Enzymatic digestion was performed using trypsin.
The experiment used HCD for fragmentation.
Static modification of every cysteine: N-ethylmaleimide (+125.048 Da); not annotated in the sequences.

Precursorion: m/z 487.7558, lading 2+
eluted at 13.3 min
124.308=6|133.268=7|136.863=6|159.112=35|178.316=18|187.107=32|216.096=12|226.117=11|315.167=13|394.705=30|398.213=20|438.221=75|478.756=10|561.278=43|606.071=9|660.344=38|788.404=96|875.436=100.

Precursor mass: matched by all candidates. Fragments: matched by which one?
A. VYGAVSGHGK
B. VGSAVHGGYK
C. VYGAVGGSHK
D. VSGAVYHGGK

VSGAVYHGGK, candidate D. Number of matched b and y ions: 3 for A, 5 for B, 2 for C and 9 for D.

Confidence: firm, 99%
Fragment assignments: 398.213: y4, 561.278: y5, 660.344: y6, 788.404: y8, 394.705: y8++, 875.436: y9, 438.221: y9++, 187.107: b2, 315.167: b4, 226.117: b3-H2O, 159.112: a2, 478.756: prec-H2O++, 216.096: SGA internal